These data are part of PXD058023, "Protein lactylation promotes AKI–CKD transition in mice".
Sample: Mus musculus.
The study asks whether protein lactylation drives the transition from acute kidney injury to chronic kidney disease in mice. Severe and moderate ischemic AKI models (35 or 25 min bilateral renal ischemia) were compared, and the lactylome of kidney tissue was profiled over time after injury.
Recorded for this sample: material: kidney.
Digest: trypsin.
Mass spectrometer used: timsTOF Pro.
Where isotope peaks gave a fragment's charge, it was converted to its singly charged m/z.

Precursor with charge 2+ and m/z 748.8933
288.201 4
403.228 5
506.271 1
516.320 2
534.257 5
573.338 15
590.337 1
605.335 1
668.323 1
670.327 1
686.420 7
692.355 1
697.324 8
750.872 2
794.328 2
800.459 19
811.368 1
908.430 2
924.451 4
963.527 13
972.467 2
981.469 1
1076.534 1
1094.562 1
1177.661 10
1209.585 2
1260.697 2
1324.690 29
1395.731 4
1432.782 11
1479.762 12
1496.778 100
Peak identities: 288.201 = y2 +LR, 403.228 = y3 +D, 516.320 = y4 +L, 573.338 = y5 +G, 686.420 = y6 +L, 800.459 = y7 +N, 963.527 = y8 +Y, 1177.661 = y9 +K[hydroxyisobutyryl], 1324.690 = y10 +M[Oxidation], 1395.731 = y11 +A, 534.257 = b4, 697.324 = b5 +Y, 811.368 = b6 +N, 924.451 = b7 +L, 981.469 = b8 +G, 1094.562 = b9 +L, 1209.585 = b10 +D, 1260.697 = y10-64, 794.328 = b6-17, 1076.534 = b9-18, 1496.778 = precursor
Proposed peptide: TAM[Oxidation]K[hydroxyisobutyryl]YNLGLDLR
Certainty: high
PTMs: oxidation on M3 and hydroxyisobutyrylation on K4
Molecular formula: C65H109N17O21S
Calculated monoisotopic mass: 1495.7705 Da
Precursor error: +1.1 ppm
Intensity explained: 87%
Residues the ladder does not order: L11-R12